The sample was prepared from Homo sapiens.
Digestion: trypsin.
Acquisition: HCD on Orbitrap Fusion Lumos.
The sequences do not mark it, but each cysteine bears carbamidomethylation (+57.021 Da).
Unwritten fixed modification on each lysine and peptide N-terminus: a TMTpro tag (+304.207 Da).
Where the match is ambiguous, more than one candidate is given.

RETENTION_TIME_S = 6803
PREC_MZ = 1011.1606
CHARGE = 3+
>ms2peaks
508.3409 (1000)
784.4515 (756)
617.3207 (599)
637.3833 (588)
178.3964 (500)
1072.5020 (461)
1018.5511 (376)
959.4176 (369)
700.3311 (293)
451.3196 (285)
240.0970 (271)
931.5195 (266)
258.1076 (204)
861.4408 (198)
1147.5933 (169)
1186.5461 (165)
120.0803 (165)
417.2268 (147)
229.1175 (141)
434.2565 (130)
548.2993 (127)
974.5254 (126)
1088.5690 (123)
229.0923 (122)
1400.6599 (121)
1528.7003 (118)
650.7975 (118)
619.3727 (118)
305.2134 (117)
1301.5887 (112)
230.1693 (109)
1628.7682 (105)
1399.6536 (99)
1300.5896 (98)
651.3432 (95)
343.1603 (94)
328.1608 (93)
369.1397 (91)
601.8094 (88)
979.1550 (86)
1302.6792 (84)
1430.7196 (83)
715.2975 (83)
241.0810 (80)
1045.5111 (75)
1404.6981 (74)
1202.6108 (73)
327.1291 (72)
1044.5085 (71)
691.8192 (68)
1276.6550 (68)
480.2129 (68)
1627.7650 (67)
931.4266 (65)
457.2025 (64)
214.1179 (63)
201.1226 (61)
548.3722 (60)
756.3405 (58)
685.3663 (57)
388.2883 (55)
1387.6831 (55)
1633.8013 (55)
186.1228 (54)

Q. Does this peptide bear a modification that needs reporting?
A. Yes. Reportable: phosphorylation on S3.

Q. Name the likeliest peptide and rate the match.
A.
1) ENS(ph)PFLNNVEVEQESFFEGK - 99%

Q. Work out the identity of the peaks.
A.
ion	m/z
imm F	120.0803
int NV-28	186.1228
int VE-28	201.1226
int NV	214.1179
int NN	229.0923
int VE	229.1175
int EQ-18	240.0970
int EQ	258.1076
intact tag	305.2134
int NNV	328.1608
int NVE	343.1603
b1	434.2565
y1	451.3196
int NNVE	457.2025
y2	508.3409
b2	548.2993
b3-98	617.3207
y3-18	619.3727
y3	637.3833
int PFLNNV	685.3663
b3	715.2975
y4	784.4515
b5-98	861.4408
a5	931.4266
y5	931.5195
b5	959.4176
b6-98	974.5254
y6	1018.5511
a6	1044.5085
a6 M+1	1045.5111
b6	1072.5020
b7-98	1088.5690
y7	1147.5933
b7	1186.5461
b8-98	1202.6108
b8	1300.5896
b8 M+1	1301.5887
b9	1399.6536
b9 M+1	1400.6599
y9	1404.6981
b10-98	1430.7196
b10	1528.7003
b11	1627.7650
b11 M+1	1628.7682

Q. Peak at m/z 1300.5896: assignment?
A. m/z 1300.5896 is b8: the first 8 residues (ENSPFLNN), charge 1+.